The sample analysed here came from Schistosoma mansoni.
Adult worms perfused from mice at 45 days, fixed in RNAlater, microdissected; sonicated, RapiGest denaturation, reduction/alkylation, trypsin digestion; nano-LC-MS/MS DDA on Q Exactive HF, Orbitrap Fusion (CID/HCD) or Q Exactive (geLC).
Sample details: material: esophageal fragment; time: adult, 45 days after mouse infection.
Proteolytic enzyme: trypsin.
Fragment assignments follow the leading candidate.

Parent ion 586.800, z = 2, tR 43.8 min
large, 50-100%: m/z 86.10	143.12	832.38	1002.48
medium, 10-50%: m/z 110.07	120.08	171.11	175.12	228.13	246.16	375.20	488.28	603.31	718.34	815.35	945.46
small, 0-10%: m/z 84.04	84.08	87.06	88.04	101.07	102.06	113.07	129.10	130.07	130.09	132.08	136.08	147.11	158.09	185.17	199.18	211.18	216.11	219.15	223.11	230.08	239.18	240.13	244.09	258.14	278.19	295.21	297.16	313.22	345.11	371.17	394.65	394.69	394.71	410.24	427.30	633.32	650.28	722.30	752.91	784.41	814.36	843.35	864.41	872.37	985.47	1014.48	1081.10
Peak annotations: 175.12 (y1), 246.16 (y2), 375.20 (y3), 488.28 (y4), 603.31 (y5), 718.34 (y6), 832.38 (y7), 945.46 (y8), 1002.48 (y9), 171.11 (b2), 228.13 (b3), 158.09 (y1-NH3), 815.35 (y7-NH3), 985.47 (y9-NH3), 143.12 (a2), 230.08 (internal-ND), 345.11 (internal-NDD), 84.04 (Imm-E-H2O), 86.10 (Imm-L/I), 87.06 (Imm-N), 88.04 (Imm-D), 102.06 (Imm-E)
Top candidate: GLGLNDDLEAR (confidence 99%)
PTMs: none
Elemental formula: C48H81N15O19
Theoretical neutral mass: 1171.5833 Da
Share of listed intensity explained: 82%
Bonds covered: 9 of 10
Organism: Schistosoma mansoni
Neutral mass: 1171.585 Da
Order not shown by the fragments: G1-L2